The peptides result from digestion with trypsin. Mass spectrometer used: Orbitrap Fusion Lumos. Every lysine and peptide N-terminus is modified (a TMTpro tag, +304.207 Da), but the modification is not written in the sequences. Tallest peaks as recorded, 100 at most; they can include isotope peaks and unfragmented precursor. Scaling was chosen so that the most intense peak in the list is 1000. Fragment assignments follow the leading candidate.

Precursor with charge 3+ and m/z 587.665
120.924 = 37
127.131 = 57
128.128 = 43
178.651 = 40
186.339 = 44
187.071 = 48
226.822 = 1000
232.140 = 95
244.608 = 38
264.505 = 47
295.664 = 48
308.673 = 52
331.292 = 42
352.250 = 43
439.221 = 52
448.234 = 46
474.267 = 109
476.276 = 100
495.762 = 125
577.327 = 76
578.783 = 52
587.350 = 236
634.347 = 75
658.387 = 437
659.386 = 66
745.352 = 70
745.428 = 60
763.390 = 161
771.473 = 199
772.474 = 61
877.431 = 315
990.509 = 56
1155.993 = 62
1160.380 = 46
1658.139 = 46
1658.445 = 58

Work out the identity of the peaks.
tag reporter: 127.13
tag reporter: 128.13
internal GE: 187.07
y2: 232.14
y4: 474.27
b2: 476.28
b3: 577.33
b4: 634.35
y6: 658.39
y6 13C: 659.39
b5: 763.39
y7: 771.47
y7 13C: 772.47
b6: 877.43
b7: 990.51

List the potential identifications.
GNTGENLLALLEGR
Probability correct: 0.99

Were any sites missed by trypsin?
No site was missed.

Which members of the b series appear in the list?
b2, b3, b4, b5, b6 and b7.